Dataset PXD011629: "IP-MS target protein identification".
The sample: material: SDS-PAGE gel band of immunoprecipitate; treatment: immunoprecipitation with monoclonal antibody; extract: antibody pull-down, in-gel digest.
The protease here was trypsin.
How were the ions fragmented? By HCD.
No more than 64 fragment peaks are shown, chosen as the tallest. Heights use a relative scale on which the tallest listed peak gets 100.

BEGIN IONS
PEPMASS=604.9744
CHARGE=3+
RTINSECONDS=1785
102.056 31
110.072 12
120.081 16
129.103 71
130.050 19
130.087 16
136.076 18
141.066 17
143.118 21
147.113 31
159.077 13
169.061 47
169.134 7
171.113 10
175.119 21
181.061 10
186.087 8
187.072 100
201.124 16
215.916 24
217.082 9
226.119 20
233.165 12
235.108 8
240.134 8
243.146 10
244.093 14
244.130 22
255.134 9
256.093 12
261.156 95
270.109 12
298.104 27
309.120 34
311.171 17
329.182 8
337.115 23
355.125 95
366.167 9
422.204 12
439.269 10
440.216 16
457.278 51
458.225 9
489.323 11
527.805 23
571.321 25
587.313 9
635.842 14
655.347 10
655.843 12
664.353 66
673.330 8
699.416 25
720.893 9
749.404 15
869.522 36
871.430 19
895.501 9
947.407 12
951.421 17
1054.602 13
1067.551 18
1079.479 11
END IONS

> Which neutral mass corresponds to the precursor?
1811.901 Da, from (m/z − 1.00728) × 3.

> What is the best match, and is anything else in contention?
EGEGLGSEGQGIKNPVNK
Est. probability: 0.99

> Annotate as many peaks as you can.
ion	m/z
y1	147.113
y2	261.156
y4	457.278
y5	571.321
y6	699.416
y8	869.522
y10	1054.602
y10^2+	527.805
y12^2+	635.842
y13^2+	664.353
y14^2+	720.893
y15^2+	749.404
b2	187.072
y1-H2O	129.103
y1-NH3	130.087
y2-H2O	243.146
y2-NH3	244.130
y4-H2O	439.269
y13-H2O^2+	655.347
y13-NH3^2+	655.843
b2-H2O	169.061
b3-H2O	298.104
b4-H2O	355.125
a1	102.056
a2	159.077
internal-GL-CO	143.118
internal-GL	171.113
internal-GQ	186.087
internal-SE	217.082
internal-GEG	244.093
internal-NPV	311.171

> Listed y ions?
y1, y2, y4, y5, y6, y8, y10, y12, y13, y14 and y15.

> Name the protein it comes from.
SURP and G-patch domain-containing protein 1 (SUGP1, Q8IWZ8, Homo sapiens), residues 577 to 594.

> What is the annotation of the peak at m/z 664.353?
The peak at m/z 664.353 belongs to y13^2+, i.e. the last 13 residues (GSEGQGIKNPVNK), charge 2+.